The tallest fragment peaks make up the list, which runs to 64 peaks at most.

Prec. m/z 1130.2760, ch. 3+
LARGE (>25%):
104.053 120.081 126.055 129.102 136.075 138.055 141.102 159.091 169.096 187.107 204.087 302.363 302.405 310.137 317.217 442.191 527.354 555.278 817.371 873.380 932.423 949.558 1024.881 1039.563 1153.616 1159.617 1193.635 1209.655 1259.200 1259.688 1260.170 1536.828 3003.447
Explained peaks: 317.217 y3 +GLK; 527.354 y5 +PL; 1209.655 y22^2; 1259.200 y23^2 +V; 187.107 b2 +VS; 129.102 y1-H2O; 169.096 b2-H2O; 442.191 internal PTEN; 555.278 internal PTENI; 104.053 Imm-M; 120.081 Imm-F; 1259.688 y23^2+i; 1260.170 y23^2+2i
Match: VSMPTENIVLEVAVLSTEGQVQDFKFPLGLK
How sure: low, 60%
Not ruled out: none of these, low, 40%

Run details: Species listed for the study: Mus musculus and Rattus norvegicus. Sample conditions: material: brain membrane fraction; treatment: none (input membranes); method: Q Exactive HF-X, HCD top25. Proteins were cut into peptides with trypsin. The fragments were produced by HCD.